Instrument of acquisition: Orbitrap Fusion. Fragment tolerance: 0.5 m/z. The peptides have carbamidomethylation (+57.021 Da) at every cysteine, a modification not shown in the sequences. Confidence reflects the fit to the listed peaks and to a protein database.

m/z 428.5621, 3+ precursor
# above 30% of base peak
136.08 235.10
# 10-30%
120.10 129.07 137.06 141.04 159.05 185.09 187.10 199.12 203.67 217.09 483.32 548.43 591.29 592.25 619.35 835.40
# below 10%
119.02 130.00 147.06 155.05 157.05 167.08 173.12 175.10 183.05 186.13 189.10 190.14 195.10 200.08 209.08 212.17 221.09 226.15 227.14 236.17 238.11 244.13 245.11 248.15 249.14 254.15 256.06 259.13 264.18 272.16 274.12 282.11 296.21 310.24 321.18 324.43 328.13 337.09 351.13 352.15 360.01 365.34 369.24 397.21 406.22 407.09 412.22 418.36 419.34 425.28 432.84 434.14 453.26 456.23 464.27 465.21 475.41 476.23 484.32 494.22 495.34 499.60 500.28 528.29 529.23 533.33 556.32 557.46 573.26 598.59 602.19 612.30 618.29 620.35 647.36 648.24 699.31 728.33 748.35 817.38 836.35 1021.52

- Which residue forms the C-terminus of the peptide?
  It is lysine (K).

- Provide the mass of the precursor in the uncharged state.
  1282.664 Da [(m/z − 1.00728) × 3].

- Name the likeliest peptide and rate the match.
  YVGESEANIR[Label:13C(6)15N(4)]K[Label:13C(6)15N(2)] (very high)

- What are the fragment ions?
  136.08 is Imm-Y, 155.05 is y1, 235.10 is a2, 321.18 is y2, 418.36 is y7++, 548.43 is y4, 619.35 is y5, 620.35 is y5 iso1, 748.35 is y6, 835.40 is y7, 836.35 is y7 iso1, 1021.52 is y9

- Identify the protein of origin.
  Vesicle-fusing ATPase (NSF, P46459), residues 294 to 304.

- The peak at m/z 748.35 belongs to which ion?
  m/z 748.35 represents y6, namely the last 6 residues (EANIRK), charge 1+.

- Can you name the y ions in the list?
  y1, y2, y4, y5, y6, y7 and y9.